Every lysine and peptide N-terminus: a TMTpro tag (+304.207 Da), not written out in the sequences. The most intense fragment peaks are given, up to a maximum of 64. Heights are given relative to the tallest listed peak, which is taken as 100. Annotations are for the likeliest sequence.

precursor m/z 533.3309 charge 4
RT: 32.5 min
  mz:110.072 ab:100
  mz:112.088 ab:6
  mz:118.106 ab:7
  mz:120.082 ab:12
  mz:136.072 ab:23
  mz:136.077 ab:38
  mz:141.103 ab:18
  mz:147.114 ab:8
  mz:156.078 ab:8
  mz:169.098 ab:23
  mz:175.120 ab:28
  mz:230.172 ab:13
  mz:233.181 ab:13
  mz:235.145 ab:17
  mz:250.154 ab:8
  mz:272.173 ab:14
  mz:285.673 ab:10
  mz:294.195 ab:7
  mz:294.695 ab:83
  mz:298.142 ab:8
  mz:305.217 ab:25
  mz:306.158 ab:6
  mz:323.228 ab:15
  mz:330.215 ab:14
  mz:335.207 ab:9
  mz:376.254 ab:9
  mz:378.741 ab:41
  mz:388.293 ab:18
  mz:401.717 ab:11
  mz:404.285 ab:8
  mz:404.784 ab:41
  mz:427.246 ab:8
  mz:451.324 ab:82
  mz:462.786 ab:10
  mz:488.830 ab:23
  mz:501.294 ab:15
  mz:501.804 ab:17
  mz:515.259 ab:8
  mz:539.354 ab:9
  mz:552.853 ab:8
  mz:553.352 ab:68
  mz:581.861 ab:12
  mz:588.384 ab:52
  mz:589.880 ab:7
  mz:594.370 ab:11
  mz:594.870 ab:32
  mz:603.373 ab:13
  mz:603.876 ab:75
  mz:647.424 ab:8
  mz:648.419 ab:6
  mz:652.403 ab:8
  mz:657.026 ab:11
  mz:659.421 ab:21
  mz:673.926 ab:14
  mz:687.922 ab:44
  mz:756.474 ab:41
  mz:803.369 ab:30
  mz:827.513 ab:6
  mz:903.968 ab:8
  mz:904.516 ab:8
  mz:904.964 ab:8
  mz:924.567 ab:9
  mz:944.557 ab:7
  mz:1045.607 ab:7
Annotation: 110.072 -> H immonium; 141.103 -> int. PA-CO; 169.098 -> int. PA; 294.695 -> y2++; 298.142 -> int. PAE; 305.217 -> cleaved tag; 306.158 -> int. PAH; 330.215 -> y3++; 376.254 -> b1; 378.741 -> y4++; 404.784 -> b2++; 451.324 -> y1; 462.786 -> y6++; 488.830 -> b4++; 553.352 -> b5++; 588.384 -> y2; 594.870 -> b6-H2O++; 603.876 -> b6++; 652.403 -> b7++; 659.421 -> y3; 687.922 -> b8++; 756.474 -> y4; 827.513 -> y5; 924.567 -> y6
Peptide matches:
1) AKPAETPAPAHK - 99%
Mods: only the fixed ones; Share of listed intensity explained: 63%; Bond coverage: 10 of 11; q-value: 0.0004; Protein match: Dihydrolipoyllysine-residue succinyltransferase component of 2-oxoglutarate dehydrogenase complex, mitochondrial (Dlst, Q9D2G2); Measured neutral mass: 2129.294 Da; Residues whose order the peaks leave open: P3-A4

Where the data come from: The sample comes from Mus musculus. The sample: material: whole brain. For digestion, trypsin was used. The instrument in this experiment was Q Exactive HF-X; ions were fragmented by HCD.